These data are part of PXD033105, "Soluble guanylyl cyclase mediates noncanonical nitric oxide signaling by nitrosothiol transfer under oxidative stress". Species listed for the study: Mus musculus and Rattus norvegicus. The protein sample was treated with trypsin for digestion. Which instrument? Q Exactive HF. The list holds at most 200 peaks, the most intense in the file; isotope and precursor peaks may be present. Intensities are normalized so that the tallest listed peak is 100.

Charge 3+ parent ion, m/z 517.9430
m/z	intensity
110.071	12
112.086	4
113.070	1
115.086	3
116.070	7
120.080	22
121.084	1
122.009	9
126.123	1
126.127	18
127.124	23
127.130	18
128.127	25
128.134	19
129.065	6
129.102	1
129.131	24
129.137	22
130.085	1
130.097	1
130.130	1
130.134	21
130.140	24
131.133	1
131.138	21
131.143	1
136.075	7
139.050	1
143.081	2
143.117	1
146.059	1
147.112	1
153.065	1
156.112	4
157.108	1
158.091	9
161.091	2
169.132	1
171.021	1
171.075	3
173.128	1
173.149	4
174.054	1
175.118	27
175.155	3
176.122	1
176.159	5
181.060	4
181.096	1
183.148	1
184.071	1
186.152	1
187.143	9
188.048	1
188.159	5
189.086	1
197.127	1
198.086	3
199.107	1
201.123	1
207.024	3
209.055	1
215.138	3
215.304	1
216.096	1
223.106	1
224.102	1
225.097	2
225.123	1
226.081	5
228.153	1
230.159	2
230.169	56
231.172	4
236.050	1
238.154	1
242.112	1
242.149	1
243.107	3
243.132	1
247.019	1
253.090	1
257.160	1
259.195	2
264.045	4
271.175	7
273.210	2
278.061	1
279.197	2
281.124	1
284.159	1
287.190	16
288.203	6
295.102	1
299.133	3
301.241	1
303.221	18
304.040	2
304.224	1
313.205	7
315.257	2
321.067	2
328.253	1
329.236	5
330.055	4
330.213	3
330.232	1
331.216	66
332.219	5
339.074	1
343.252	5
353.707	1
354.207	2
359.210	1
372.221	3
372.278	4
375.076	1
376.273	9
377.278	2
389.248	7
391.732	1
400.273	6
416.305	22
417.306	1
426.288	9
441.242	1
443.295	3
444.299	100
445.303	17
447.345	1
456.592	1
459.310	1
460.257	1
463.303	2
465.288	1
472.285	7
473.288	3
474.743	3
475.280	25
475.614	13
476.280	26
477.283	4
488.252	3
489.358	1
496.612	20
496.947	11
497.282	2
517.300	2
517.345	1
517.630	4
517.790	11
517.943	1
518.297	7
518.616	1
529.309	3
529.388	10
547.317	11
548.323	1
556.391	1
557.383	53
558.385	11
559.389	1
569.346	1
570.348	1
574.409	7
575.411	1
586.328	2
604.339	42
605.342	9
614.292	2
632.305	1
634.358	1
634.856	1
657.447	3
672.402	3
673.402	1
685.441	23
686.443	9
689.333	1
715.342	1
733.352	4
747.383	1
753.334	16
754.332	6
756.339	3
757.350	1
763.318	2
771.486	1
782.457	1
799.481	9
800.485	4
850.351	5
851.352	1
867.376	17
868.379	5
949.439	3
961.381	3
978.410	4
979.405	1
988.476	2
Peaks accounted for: 444.299 -> b2, 331.216 -> b1, 230.169 -> tag ion, 557.383 -> b3, 604.339 -> y6, 175.118 -> y1, 476.280 -> y4, 128.127 -> reporter ion, 130.140 -> reporter ion, 129.131 -> reporter ion, 127.124 -> reporter ion, 685.441 -> b4, 416.305 -> a2, 129.137 -> reporter ion, 131.138 -> reporter ion, 130.134 -> reporter ion, 128.134 -> reporter ion, 127.130 -> reporter ion, 126.127 -> reporter ion, 303.221 -> a1, 867.376 -> y8, 445.303 -> b2 iso1, 753.334 -> y7, 547.317 -> y5, 558.385 -> b3 iso1, 529.388 -> a3, 686.443 -> b4 iso1, 605.342 -> y6 iso1, 158.091 -> y1-NH3, 799.481 -> b5, 187.143 -> internal-TI-CO, 426.288 -> b2-H2O, 389.248 -> y3, 271.175 -> y2-NH3, 754.332 -> y7 iso1, 288.203 -> y2, 129.065 -> internal-GA, 868.379 -> y8 iso1, 332.219 -> b1 iso1, 850.351 -> y8-NH3, 978.410 -> y9-NH3, 264.045 -> internal-NC(mmts), 477.283 -> y4 iso1, 231.172 -> tag ion iso1, 800.485 -> b5 iso1, 112.086 -> immonium R-NH3, 215.138 -> internal-TI, 529.309 -> y5-H2O, 198.086 -> internal-GAS-H2O, 243.107 -> internal-QN, 171.075 -> internal-ST-H2O, 207.024 -> internal-C(mmts)G, 657.447 -> a4, 372.221 -> y3-NH3, 586.328 -> y6-H2O, 161.091 -> internal-ST-CO, 321.067 -> internal-NC(mmts)G, 988.476 -> b7-NH3, 517.943 -> precursor 3+, 559.389 -> b3 iso2, 979.405 -> y9-NH3 iso1, 197.127 -> internal-TI-H2O, 304.224 -> a1 iso1, 278.061 -> internal-C(mmts)GA, 851.352 -> y8-NH3 iso1, 417.306 -> a2 iso1, 131.143 -> reporter ion, 771.486 -> a5, 782.457 -> b5-NH3, 131.133 -> reporter ion, 176.122 -> y1 iso1, 216.096 -> internal-GAS, 189.086 -> internal-ST, 548.323 -> y5 iso1, 157.108 -> y1-H2O, 242.149 -> internal-IQ, 130.130 -> reporter ion, 126.123 -> reporter ion, 236.050 -> internal-NC(mmts)-CO
Rank 1: (tmt)-TLIQNC(mmts)GASTIR
Assignment confidence: 99%
PTMs: a TMT 6/10/11-plex tag on the N-terminus and methylthio (MMTS) blocking on C6; Monoisotopic mass: 1550.8112 Da; Mass error: -2.6 ppm; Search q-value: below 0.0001; Precursor neutral mass: 1550.807 Da